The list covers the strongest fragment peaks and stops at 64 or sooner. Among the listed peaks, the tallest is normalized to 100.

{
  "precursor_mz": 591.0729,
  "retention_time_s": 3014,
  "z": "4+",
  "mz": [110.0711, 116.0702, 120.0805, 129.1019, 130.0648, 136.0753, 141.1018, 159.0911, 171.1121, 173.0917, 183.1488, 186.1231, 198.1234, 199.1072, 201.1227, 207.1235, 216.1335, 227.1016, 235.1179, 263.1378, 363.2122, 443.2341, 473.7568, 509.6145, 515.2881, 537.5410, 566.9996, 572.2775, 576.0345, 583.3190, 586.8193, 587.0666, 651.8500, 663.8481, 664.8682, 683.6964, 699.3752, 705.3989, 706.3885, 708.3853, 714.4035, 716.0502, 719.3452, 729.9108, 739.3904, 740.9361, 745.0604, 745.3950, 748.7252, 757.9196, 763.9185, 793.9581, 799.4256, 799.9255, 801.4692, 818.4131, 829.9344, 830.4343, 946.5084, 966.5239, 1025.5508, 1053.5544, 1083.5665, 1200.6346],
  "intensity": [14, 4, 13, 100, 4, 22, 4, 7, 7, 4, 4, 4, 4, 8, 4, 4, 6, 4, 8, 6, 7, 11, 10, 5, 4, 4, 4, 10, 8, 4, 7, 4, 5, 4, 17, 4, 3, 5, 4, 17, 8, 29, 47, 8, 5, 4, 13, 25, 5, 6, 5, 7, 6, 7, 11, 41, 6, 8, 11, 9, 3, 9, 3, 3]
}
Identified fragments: y(1)+ = 116.0702; y(4)+ = 443.2341; y(5)+ = 572.2775; y(6)+ = 719.3452; y(7)+ = 818.4131; y(8)+ = 946.5084; y(8)++ = 473.7568; y(9)+ = 1083.5665; y(17)+++ = 683.6964; y(18)+++ = 716.0502; y(19)+++ = 745.0604; b(2)+ = 216.1335; b(12)++ = 708.3853; b(13)+++ = 515.2881; b(2)-H2O+ = 198.1234; b(2)-NH3+ = 199.1072; b(12)-H2O++ = 699.3752; b(13)-NH3++ = 763.9185; precursor-NH3++++ = 586.8193; internal PH-CO = 207.1235; internal PE = 227.1016; internal PH = 235.1179; internal PHK = 363.2122; imm(H) = 110.0711; imm(F) = 120.0805; precursor-NH3++++ M+1 = 587.0666; y(19)+++ M+1 = 745.3950
Peptide: KSPEDLERLLPHKVFEGNRP, probability 99%
Mods: none | Molecular formula: C105H169N31O31 | Monoisotopic mass: 2360.2601 Da | Share of listed intensity explained: 49% | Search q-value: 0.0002 | Protein: Glucose-6-phosphate isomerase (GPI, P06744) | Position in protein: 454-473 | Protein's organism: Homo sapiens | Precursor neutral mass: 2360.262 Da

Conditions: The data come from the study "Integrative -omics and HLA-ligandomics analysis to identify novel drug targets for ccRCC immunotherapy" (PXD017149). The material is from Homo sapiens. Recorded for this sample: material: tumor tissue; clinical group: clear cell renal cell carcinoma; extract: HLA class II peptides (Tü39 and L243 immunoprecipitation). Measurement was carried out with no protease digestion. Which instrument and fragmentation? LTQ Orbitrap and HCD.